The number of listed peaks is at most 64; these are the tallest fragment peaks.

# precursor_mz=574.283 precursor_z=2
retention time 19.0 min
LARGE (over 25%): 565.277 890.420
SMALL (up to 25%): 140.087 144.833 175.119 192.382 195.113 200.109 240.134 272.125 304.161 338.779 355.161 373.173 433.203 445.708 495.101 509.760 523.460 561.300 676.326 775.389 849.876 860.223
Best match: EKDVDKEER
Probability correct: 0.99
Alternatives: none found
Modifications: none; Chemical formula: C46H78N14O20; Monoisotopic mass: 1146.5517 Da; Share of listed intensity explained: 90%; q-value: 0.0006
Matched peaks: y1+ (175.119), y2+ (304.161), y3+ (433.203), y4+ (561.300), y5+ (676.326), y6+ (775.389), y7+ (890.420), y7++ (445.708), y8++ (509.760), b3+ (373.173), b2-H2O+ (240.134), b3-H2O+ (355.161), prec-H2O++ (565.277)

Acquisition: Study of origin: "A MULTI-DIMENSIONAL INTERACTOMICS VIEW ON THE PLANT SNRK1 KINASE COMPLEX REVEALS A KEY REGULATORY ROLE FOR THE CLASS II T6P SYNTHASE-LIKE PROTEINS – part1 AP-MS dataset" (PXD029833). This sample is of Arabidopsis thaliana origin. The study maps the protein interaction landscape of the plant SnRK1 kinase complex in Arabidopsis. This part holds affinity purification–mass spectrometry runs of GSrhino-tagged SnRK1 subunits and interactors, expressed in cell cultures or seedlings, with some experiments using DSP cross-linking or digitonin. The proteins were cleaved with trypsin.